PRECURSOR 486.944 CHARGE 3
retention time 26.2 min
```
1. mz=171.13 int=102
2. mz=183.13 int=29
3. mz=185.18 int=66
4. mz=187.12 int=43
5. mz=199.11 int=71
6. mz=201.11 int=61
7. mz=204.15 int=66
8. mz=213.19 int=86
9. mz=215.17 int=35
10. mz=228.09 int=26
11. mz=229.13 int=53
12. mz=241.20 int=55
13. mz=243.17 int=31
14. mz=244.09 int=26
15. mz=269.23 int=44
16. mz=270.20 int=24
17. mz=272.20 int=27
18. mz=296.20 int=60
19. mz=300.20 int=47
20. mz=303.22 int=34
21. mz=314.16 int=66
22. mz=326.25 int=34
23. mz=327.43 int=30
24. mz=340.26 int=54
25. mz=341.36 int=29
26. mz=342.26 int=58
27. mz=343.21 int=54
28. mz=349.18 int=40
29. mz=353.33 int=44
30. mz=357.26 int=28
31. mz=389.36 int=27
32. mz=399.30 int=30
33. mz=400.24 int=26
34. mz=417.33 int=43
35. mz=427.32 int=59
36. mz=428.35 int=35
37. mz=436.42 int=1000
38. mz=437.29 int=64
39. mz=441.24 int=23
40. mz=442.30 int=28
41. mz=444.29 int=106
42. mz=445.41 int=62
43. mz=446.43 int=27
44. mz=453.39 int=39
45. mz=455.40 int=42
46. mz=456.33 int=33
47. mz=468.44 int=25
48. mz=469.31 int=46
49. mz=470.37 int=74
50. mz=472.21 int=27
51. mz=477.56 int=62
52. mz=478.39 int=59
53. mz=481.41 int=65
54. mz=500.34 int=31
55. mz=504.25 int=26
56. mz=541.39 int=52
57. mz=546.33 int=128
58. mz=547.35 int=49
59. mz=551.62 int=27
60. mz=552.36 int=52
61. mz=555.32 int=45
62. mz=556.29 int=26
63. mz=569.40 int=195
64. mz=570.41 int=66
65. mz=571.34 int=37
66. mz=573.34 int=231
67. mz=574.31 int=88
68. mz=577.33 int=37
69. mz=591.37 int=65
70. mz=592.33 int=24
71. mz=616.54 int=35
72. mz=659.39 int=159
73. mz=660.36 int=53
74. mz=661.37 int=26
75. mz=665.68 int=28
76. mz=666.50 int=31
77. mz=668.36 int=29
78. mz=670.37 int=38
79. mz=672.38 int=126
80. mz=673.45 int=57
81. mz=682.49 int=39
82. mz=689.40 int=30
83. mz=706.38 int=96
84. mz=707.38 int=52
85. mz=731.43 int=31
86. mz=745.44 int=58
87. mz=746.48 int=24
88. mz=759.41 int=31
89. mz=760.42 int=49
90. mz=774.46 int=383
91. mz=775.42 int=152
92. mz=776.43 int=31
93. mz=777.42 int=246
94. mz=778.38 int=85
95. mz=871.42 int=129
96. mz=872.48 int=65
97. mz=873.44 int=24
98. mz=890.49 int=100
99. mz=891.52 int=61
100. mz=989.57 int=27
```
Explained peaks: y3 (349.18); y5 (591.37); y6 (706.38); y7 (777.42); y8 (890.49); y9 (989.57); y12+++ (444.29); b3 (357.26); b4 (470.37); b5 (569.40); b6 (682.49); y5-H2O (573.34); b5 isotope (570.41); y5 isotope (592.33); y6 isotope (707.38); y7 isotope (778.38); y8 isotope (891.52)
Shortlist:
1. KVELVIADNKSDK, probability 99%
Modified residues: none
Formula: C63H111N17O22
Calculated mass: 1457.8090 Da
Share of listed intensity explained: 22%
Bond coverage: 8 of 12
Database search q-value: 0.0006
Residues the ladder does not order: V2-E3, N9-K10, S11-K13

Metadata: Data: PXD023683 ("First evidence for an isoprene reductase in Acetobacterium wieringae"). Conditions of this sample: organism: enrichment culture (Acetobacterium wieringae and Comamonas sp.); material: cells; medium: H2/bicarbonate minimal medium; treatment: no isoprene; time: 10 days. The digest was prepared with trypsin. The fragmentation method was HCD, and the measurements were made on Orbitrap Fusion Lumos. Fragment m/z values are accurate only to about 0.5.